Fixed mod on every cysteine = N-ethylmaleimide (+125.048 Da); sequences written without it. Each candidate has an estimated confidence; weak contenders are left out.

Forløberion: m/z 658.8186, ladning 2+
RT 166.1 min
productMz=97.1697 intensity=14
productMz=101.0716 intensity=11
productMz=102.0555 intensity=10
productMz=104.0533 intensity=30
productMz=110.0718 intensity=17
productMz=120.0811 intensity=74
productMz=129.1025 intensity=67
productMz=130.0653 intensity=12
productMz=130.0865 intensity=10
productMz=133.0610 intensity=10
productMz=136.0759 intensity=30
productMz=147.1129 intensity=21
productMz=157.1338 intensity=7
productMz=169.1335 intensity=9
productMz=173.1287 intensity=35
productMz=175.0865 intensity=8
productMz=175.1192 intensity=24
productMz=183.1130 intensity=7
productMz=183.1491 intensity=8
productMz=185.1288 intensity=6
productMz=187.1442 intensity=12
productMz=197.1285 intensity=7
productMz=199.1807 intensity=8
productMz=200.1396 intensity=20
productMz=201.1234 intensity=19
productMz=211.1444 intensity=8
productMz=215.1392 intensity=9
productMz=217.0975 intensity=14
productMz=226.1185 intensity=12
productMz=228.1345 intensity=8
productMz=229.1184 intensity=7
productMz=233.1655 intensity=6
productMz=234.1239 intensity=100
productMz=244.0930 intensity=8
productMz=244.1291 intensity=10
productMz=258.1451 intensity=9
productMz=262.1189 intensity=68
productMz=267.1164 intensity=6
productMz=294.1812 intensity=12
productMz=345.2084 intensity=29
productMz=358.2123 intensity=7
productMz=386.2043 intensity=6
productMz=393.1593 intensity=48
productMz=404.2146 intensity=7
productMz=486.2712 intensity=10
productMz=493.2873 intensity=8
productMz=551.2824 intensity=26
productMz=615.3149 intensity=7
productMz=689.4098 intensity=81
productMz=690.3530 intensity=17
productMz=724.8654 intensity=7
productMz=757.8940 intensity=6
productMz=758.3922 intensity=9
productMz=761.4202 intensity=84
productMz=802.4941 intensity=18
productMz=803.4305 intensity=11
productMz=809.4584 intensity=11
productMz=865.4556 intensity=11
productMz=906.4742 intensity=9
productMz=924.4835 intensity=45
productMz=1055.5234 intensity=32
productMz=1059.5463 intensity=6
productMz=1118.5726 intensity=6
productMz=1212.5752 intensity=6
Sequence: NFMYPIFQEK
Probability: 99%
Mods: none | Formula: C63H89N13O16S | Explained intensity: 58% | Cleavages seen: 6 of 9 | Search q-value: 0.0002 | Protein: Rough deal protein (rod, O96695) | Order not shown by the fragments: N1-F2, P5-I6, Q8-E9
Fragment annotation: 101.07 immonium Q; 102.06 immonium E; 104.05 immonium M; 120.08 immonium F; 129.10 y1-H2O; 130.09 y1-NH3; 136.08 immonium Y; 147.11 y1; 183.15 int PI-CO; 211.14 int PI; 234.12 a2; 258.15 y2-H2O; 262.12 b2; 358.21 int PIF; 386.20 y3-H2O; 393.16 b3; 404.21 y3; 486.27 int PIFQ; 551.28 y4; 615.31 int PIFQE; 761.42 y6; 906.47 y7-H2O; 924.48 y7; 1055.52 y8

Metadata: Organism of origin: Drosophila melanogaster. Conditions of this sample: strain: S2R+; material: cells; genotype: control knockdown (lacZ dsRNA). The enzyme used for digestion was trypsin. Which instrument and fragmentation? Q Exactive Plus and HCD.